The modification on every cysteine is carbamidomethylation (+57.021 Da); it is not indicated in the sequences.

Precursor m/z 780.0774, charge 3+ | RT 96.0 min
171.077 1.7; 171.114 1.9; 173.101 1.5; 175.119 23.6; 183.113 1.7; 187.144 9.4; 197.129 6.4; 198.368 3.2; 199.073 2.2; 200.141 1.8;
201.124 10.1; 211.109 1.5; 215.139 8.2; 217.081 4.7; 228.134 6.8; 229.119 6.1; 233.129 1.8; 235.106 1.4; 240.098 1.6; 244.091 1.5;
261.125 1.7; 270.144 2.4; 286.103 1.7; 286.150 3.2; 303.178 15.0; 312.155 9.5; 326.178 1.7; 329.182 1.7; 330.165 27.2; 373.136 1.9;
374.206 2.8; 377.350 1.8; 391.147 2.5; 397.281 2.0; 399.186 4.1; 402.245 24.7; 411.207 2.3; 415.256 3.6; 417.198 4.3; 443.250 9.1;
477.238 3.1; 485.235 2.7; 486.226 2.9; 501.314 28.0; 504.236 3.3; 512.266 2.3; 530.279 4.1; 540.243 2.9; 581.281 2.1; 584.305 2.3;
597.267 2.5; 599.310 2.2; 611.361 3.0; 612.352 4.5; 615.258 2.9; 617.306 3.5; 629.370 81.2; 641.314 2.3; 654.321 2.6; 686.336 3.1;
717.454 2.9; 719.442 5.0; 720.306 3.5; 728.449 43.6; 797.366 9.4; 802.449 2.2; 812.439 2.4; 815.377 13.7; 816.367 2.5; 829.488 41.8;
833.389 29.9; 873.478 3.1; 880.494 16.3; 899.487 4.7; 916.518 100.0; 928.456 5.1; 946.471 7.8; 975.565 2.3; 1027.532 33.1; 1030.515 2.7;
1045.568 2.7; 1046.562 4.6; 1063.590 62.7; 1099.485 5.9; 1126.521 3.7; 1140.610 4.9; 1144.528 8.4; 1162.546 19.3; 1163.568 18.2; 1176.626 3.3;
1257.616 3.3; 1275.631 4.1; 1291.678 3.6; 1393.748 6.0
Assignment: LTDLSSSEITDLFSTVQVVQR (99%)
Formula: C101H168N26O37
Monoisotopic mass: 2337.2064 Da
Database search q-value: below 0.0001
Protein's organism: Sordaria macrospora
Order taken from the database: L1-T2, S7-E8, T10-D11
Identified fragments:
y(8): 916.52
y(5): 629.37
y(9): 1063.59
y(6): 728.45
y(7): 829.49
b(8): 833.39
y(4): 501.31
b(3): 330.17
y(3): 402.25
y(1): 175.12
b(11): 1162.55
y(2): 303.18
b(8)-H2O: 815.38
internal LS: 201.12
b(3)-H2O: 312.16
a(2): 187.14
b(4): 443.25
b(11)-H2O: 1144.53
b(2): 215.14
b(9): 946.47
internal VQ: 228.13
b(2)-H2O: 197.13
internal DL: 229.12
b(9)-H2O: 928.46
y(8)-NH3: 899.49
internal TD: 217.08
y(9)-NH3: 1046.56
y(5)-NH3: 612.35
internal TDLS: 417.20
b(5): 530.28
b(12): 1275.63
a(4): 415.26
b(6): 617.31
b(12)-H2O: 1257.62
y(2)-NH3: 286.15
b(7)-H2O: 686.34
y(9)-H2O: 1045.57
internal SSSE: 391.15
b(5)-H2O: 512.27
b(6)-H2O: 599.31
internal TD-H2O: 199.07
internal VQ-CO: 200.14
internal TVQ: 329.18
internal LS-H2O: 183.11
internal FS: 235.11

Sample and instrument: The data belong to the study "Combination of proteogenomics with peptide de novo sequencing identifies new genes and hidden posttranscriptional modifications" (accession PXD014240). The specimen is from Sordaria macrospora. Sample conditions: strain: R19027 (wild type); genotype: wild type; genome: PRJNA391581; material: mycelium; time: 7 days; medium: BMM liquid medium; method: trypsin digestion, pH 8. The proteins were cleaved with trypsin.